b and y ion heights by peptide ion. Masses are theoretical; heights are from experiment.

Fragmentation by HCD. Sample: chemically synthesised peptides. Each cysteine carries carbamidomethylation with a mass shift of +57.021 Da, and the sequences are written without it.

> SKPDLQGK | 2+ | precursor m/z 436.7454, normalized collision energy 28
147.113 ... 30 (y1)
204.134 ... 30 (y2)
216.134 ... 190 (b2)
329.182 ... 120 (y6++)
332.193 ... 40 (y3)
393.229 ... 20 (y7++)
445.277 ... 90 (y4)
560.304 ... 40 (y5)
657.357 ... 999 (y6)

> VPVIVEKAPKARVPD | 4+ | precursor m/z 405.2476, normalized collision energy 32
134.045 ... 280 (y1)
197.128 ... 629 (b2)
231.098 ... 370 (y2)
391.730 ... 310 (y7++)
427.248 ... 160 (y8++)
441.598 ... 110 (y12+++)
491.296 ... 170 (y9++)
506.972 ... 200 (y14+++)
555.817 ... 310 (y10++)
557.304 ... 300 (y5)
605.351 ... 579 (y11++)
661.893 ... 919 (y12++)
711.427 ... 350 (y13++)
782.452 ... 999 (y7)
853.489 ... 380 (y8)
981.584 ... 80 (y9)
1110.627 ... 110 (y10)

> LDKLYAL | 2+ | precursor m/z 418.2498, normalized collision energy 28
132.102 ... 999 (y1)
203.139 ... 310 (y2)
229.118 ... 100 (b2)
352.703 ... 100 (b6++)
357.213 ... 210 (b3)
366.202 ... 50 (y3)
470.297 ... 170 (b4)
607.381 ... 290 (y5)
633.361 ... 210 (b5)
704.398 ... 430 (b6)
722.408 ... 689 (y6)

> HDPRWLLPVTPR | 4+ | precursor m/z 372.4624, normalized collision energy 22
136.589 ... 10 (y2++)
175.119 ... 70 (y1)
187.113 ... 20 (y3++)
253.093 ... 280 (b2)
272.172 ... 290 (y2)
285.174 ... 150 (y5++)
346.667 ... 20 (b5++)
373.219 ... 609 (y3)
403.209 ... 360 (b6++)
459.751 ... 999 (b7++)
472.288 ... 100 (y4)
508.277 ... 160 (b8++)
557.811 ... 200 (b9++)
569.341 ... 220 (y5)
805.410 ... 20 (b6)
918.494 ... 20 (b7)

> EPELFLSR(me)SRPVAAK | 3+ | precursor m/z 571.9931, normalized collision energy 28
147.113 ... 390 (y1)
218.150 ... 100 (y2)
227.103 ... 40 (b2)
485.308 ... 50 (y5)
493.299 ... 130 (y9++)
549.841 ... 440 (y10++)
623.375 ... 999 (y11++)
679.917 ... 639 (y12++)
744.438 ... 889 (y13++)
784.433 ... 659 (b14++)
792.965 ... 110 (y14++)

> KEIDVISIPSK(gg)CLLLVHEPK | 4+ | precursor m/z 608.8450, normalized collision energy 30
147.113 ... 20 (y1)
244.166 ... 150 (y2)
361.713 ... 10 (y6++)
371.229 ... 20 (b3)
373.208 ... 20 (y3)
393.224 ... 80 (b7++)
486.256 ... 40 (b4)
510.267 ... 70 (y4)
512.285 ... 210 (y12+++)
549.980 ... 10 (y13+++)
585.324 ... 220 (b5)
609.336 ... 170 (y5)
675.882 ... 40 (y10++)
698.408 ... 90 (b6)
719.398 ... 70 (y11++)
722.420 ... 100 (y6)
767.924 ... 999 (y12++)
785.440 ... 220 (b7)
799.435 ... 10 (b13++)
824.466 ... 50 (y13++)
835.504 ... 40 (y7)
867.982 ... 70 (y14++)
898.524 ... 70 (b8)
948.588 ... 10 (y8)
1108.618 ... 20 (y9)

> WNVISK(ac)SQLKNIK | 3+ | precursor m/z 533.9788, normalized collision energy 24
147.113 ... 20 (y1)
301.130 ... 240 (b2)
374.240 ... 20 (y3)
400.198 ... 100 (b3)
415.758 ... 40 (y7++)
500.811 ... 80 (y8++)
502.335 ... 10 (y4)
544.327 ... 549 (y9++)
600.869 ... 889 (y10++)
615.419 ... 10 (y5)
650.403 ... 999 (y11++)
707.425 ... 639 (y12++)
727.412 ... 50 (b12++)
830.509 ... 30 (y7)
1087.647 ... 30 (y9)

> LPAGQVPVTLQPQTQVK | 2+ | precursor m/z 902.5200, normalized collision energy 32
147.113 ... 30 (y1)
211.144 ... 80 (b2)
246.181 ... 50 (y2)
282.181 ... 50 (b3)
339.203 ... 30 (b4)
374.240 ... 30 (y3)
467.261 ... 290 (b5)
475.287 ... 80 (y4)
566.330 ... 430 (b6)
619.859 ... 20 (y11++)
700.399 ... 679 (y6)
762.451 ... 20 (b8)
828.457 ... 60 (y7)
845.978 ... 60 (y16++)
863.499 ... 50 (b9)
941.541 ... 50 (y8)
976.583 ... 50 (b10)
1042.589 ... 130 (y9)
1104.641 ... 120 (b11)
1238.710 ... 999 (y11)
1337.779 ... 100 (y12)
1522.859 ... 20 (y14)
1593.896 ... 20 (y15)

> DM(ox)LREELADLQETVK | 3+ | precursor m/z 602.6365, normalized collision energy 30
147.113 ... 160 (y1)
246.181 ... 60 (y2)
263.070 ... 150 (b2)
331.152 ... 20 (b5++)
347.229 ... 140 (y3)
359.211 ... 80 (y6++)
376.154 ... 10 (b3)
395.674 ... 310 (b6++)
452.216 ... 160 (b7++)
476.271 ... 280 (y4)
487.734 ... 30 (b8++)
532.255 ... 40 (b4)
545.248 ... 90 (b9++)
604.330 ... 509 (y5)
661.297 ... 90 (b5)
715.878 ... 50 (y12++)
717.414 ... 430 (y6)
772.420 ... 290 (y13++)
790.340 ... 999 (b6)
832.441 ... 889 (y7)
974.461 ... 140 (b8)
1016.562 ... 60 (y9)
1089.488 ... 290 (b9)
1202.572 ... 20 (b10)

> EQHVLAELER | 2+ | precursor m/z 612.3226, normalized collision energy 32
175.119 ... 150 (y1)
258.108 ... 40 (b2)
304.162 ... 30 (y2)
395.167 ... 360 (b3)
417.246 ... 110 (y3)
483.772 ... 470 (y8++)
494.236 ... 100 (b4)
546.288 ... 100 (y4)
607.320 ... 30 (b5)
617.325 ... 390 (y5)
678.357 ... 10 (b6)
730.409 ... 999 (y6)
807.400 ... 10 (b7)
829.478 ... 509 (y7)
966.537 ... 230 (y8)

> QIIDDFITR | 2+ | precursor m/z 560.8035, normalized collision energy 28
175.119 ... 80 (y1)
242.150 ... 180 (b2)
276.167 ... 170 (y2)
355.234 ... 10 (b3)
389.251 ... 150 (y3)
440.232 ... 190 (y7++)
536.319 ... 270 (y4)
651.346 ... 350 (y5)
766.373 ... 949 (y6)
879.457 ... 999 (y7)
992.541 ... 60 (y8)

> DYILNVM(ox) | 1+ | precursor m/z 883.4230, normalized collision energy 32
166.053 ... 450 (y1)
265.122 ... 509 (y2)
279.098 ... 999 (b2)
379.165 ... 170 (y3)
392.182 ... 689 (b3)
492.249 ... 130 (y4)
505.266 ... 130 (b4)
619.309 ... 70 (b5)
718.377 ... 140 (b6)

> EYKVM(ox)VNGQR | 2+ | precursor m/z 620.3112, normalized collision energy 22
175.119 ... 145 (y1)
293.113 ... 58 (b2)
360.199 ... 87 (y3)
421.208 ... 145 (b3)
474.258 ... 970 (y8++)
520.277 ... 275 (b4)
555.790 ... 999 (y9++)
573.310 ... 275 (y5)
667.312 ... 116 (b5)
720.346 ... 594 (y6)
766.380 ... 58 (b6)
819.414 ... 652 (y7)
947.509 ... 130 (y8)

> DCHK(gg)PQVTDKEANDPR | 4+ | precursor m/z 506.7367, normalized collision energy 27
175.119 ... 30 (y1)
272.172 ... 999 (y2)
276.065 ... 20 (b2)
328.134 ... 30 (b4++)
376.661 ... 20 (b5++)
413.124 ... 30 (b3)
415.212 ... 10 (y7++)
440.690 ... 90 (b6++)
457.228 ... 60 (y12+++)
472.725 ... 20 (y8++)
490.224 ... 100 (b7++)
501.242 ... 30 (y4)
508.568 ... 20 (b12+++)
523.249 ... 130 (y9++)
537.941 ... 10 (y13+++)
540.748 ... 20 (b8++)
546.583 ... 20 (b13+++)
572.279 ... 40 (y5)
572.783 ... 110 (y10++)
583.627 ... 30 (y14+++)
584.925 ... 220 (b14+++)
598.262 ... 20 (b9++)
636.813 ... 20 (y11++)
655.262 ... 80 (b4)
685.339 ... 40 (y12++)
701.321 ... 20 (y6)
762.349 ... 10 (b12++)
819.370 ... 10 (b13++)
880.373 ... 10 (b6)